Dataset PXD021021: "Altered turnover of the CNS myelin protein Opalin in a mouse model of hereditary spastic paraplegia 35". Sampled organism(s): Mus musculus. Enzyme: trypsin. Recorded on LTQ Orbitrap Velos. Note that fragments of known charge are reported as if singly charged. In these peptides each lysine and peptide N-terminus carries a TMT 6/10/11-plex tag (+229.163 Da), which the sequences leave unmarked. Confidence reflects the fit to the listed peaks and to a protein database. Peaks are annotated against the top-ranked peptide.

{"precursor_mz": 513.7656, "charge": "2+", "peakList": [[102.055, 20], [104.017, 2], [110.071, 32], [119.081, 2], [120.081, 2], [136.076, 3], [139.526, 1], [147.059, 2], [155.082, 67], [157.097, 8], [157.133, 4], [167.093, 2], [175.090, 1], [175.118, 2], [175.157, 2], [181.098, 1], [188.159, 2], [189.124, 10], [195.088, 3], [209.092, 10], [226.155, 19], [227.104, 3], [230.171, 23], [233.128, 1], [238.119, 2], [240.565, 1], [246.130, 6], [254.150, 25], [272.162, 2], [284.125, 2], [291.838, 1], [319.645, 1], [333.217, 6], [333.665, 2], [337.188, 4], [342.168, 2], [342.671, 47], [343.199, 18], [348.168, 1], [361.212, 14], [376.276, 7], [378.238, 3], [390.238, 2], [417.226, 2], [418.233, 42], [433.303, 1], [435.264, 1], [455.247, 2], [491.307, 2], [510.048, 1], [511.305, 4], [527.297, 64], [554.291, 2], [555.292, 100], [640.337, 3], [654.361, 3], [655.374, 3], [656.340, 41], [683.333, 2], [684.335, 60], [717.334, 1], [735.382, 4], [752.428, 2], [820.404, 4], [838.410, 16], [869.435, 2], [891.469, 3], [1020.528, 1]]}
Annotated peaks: 102.055 is imm E, 110.071 is imm H, 155.082 is int(PG), 157.097 is int(GV), 167.093 is int(GH-CO), 189.124 is y(2)+, 195.088 is int(GH), 209.092 is int(EP-H2O), 227.104 is int(EP), 230.171 is intact tag, 254.150 is int(PGV), 284.125 is int(EPG), 333.217 is a(1)+, 333.665 is y(7)++, 342.671 is b(4)++, 343.199 is y(4)+, 361.212 is b(1)+, 390.238 is a(2)+, 418.233 is b(2)+, 527.297 is a(3)+, 555.292 is b(3)+, 656.340 is a(4)+, 684.335 is b(4)+, 820.404 is b(6)-H2O+, 838.410 is b(6)+
Proposed peptide: MGHEPGVA, 0.80